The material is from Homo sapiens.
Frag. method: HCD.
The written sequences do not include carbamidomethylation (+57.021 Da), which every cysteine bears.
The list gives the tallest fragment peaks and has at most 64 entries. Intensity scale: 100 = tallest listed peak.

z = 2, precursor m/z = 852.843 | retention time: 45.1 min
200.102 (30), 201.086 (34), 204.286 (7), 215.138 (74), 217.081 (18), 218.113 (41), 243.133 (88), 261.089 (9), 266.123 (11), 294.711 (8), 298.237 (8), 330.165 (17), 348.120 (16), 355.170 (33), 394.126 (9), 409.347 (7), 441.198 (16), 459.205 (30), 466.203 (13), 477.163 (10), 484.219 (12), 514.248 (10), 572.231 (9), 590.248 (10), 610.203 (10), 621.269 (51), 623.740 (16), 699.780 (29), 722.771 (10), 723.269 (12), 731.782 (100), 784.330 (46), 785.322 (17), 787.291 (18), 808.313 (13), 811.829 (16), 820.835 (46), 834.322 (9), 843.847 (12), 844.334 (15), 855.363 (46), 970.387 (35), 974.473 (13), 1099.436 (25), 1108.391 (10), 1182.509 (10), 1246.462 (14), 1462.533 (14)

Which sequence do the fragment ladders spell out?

The precursor, m/z 852.843 with charge state 2+, has neutral mass 1703.671 Da.

The y-ion series, read from the C-terminus, with a start of 19.018 (water plus a proton):
y2 218.113: +199.095 = a gap, perhaps A + Q
y3 355.170: +137.057 = H
y4 484.219: +129.049 = E
y5 621.269: +137.050 = H
y6 784.330: +163.061 = Y
y7 855.363: +71.033 = A
y8 970.387: +115.024 = D
y9 1099.436: +129.049 = E
y10 1246.462: +147.026 = M(+15.99)
y12 1462.533: +216.071 = a gap, perhaps D + T, or E + S
Beyond the last y ion, up to the whole peptide (MH+): 242.15 = a gap, perhaps E + L/I, or K + N

For the b series, read from the N-terminus and start from a proton (1.007):
b2 243.133: +242.126 = a gap, perhaps E + L/I, or K + N
b3 330.165: +87.032 = S
b4 459.205: +129.040 = E

That gives (242.126 Da)SEM[Oxidation]EDAYHEH(199.095 Da); these steps do not settle the rest.

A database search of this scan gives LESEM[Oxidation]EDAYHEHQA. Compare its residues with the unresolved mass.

242.126 = LE (calculated 242.127)
199.095 = QA (calculated 199.096)
The peptide's calculated mass is 1703.673 Da.

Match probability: 99%
Marked peaks: 200.102 [y2-H2O] | 201.086 [y2-NH3] | 215.138 [a2] | 217.081 [ES internal] | 218.113 [y2] | 243.133 [b2] | 266.123 [HQ internal] | 330.165 [b3] | 355.170 [y3] | 441.198 [b4-H2O] | 459.205 [b4] | 466.203 [y4-H2O] | 484.219 [y4] | 621.269 [y5] | 623.740 [y10++] | 699.780 [y12-CH4SO++] | 722.771 [y12-H2O++] | 723.269 [y12-NH3++] | 731.782 [y12++] | 784.330 [y6] | 787.291 [y13-H2O++] | 808.313 [b13++] | 820.835 [precursor-CH4SO++] | 843.847 [precursor-H2O++] | 844.334 [precursor-NH3++] | 855.363 [y7] | 970.387 [y8] | 1099.436 [y9] | 1246.462 [y10] | 1462.533 [y12]